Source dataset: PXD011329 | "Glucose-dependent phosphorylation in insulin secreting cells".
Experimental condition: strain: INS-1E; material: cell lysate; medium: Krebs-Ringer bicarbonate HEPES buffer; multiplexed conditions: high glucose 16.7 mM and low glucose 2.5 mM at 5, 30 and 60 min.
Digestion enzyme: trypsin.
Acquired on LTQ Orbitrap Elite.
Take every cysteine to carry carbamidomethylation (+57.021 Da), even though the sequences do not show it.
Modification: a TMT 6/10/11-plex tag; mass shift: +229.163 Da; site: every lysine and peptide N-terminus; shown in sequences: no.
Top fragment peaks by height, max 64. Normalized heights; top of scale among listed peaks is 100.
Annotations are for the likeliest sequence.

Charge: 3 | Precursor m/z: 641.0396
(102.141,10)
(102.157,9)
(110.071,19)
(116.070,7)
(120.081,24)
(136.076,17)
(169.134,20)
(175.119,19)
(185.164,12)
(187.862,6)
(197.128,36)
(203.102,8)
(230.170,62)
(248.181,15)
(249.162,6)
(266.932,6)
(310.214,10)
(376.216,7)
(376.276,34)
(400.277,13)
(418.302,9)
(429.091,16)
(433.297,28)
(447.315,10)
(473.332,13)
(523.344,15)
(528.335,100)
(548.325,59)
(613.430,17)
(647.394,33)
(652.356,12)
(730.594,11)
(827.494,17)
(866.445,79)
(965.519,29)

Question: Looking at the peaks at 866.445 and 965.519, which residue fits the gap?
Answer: Taking the difference yields 99.074, in agreement with valine (V), residue mass 99.068.

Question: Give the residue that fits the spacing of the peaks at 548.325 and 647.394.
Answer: The difference is 99.069, which corresponds to valine (V), residue mass 99.068.

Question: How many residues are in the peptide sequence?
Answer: The peptide is 14 residues long.

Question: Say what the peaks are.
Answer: 376.28: y1, 433.30: y2, 548.33: y3, 647.39: y4, 528.34: y8++, 652.36: b4, 866.45: b6, 965.52: b7, 169.13: internal VP-CO, 197.13: internal VP, 310.21: internal PVI, 120.08: immonium F, 230.17: intact tag

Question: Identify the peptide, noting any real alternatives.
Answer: SFTSVDVPVIVN(deam)GK
Conf.: 99%

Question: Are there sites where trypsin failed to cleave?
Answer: It has none.

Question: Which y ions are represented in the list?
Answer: y1, y2, y3, y4 and y8.

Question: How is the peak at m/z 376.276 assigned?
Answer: mz=376.276; ion=y1; description=the last residue (K), charge 1+